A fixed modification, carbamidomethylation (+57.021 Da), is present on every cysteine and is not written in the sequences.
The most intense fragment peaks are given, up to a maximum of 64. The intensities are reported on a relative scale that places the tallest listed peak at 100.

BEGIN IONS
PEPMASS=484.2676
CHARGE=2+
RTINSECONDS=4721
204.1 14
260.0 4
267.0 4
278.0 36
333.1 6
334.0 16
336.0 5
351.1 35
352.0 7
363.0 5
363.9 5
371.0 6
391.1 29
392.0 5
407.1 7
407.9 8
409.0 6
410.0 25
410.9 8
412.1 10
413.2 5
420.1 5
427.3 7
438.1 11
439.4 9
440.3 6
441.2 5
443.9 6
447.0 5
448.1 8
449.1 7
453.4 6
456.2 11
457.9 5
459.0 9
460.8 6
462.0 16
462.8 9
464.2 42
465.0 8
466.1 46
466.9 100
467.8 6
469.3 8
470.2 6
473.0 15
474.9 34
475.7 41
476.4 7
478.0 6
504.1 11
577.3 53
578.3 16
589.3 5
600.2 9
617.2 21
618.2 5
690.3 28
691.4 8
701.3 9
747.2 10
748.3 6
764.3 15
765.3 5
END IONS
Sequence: M(diox)NILLFGK - 90%
Mods: dioxidation on M1
Calculated monoisotopic mass: 966.5208 Da
Matched intensity: 46%
Bond coverage: 5 of 7
From protein: dTDP-4-dehydrorhamnose reductase (rfbD, P37760)
Organism: Escherichia coli
Neutral mass: 966.521 Da
Residues the ladder does not order: M1-N2, G7-K8
Identified fragments: 577.3 (y5) | 464.2 (y4) | 278.0 (b2) | 351.1 (y3) | 474.9 (p-H2O 2+) | 391.1 (b3) | 690.3 (y6) | 617.2 (b5) | 578.3 (y5 13C) | 764.3 (b6) | 204.1 (y2) | 504.1 (b4) | 747.2 (b6-NH3) | 600.2 (b5-NH3) | 465.0 (y4 13C) | 691.4 (y6 13C) | 352.0 (y3 13C) | 333.1 (y3-H2O) | 748.3 (b6-NH3 13C) | 618.2 (b5 13C) | 392.0 (b3 13C) | 765.3 (b6 13C) | 589.3 (a5) | 260.0 (b2-H2O)

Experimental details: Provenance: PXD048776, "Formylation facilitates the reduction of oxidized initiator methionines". organism=Escherichia coli. The protein sample was treated with trypsin for digestion. Fragmentation: CID. Fragment m/z values are accurate only to about 0.5.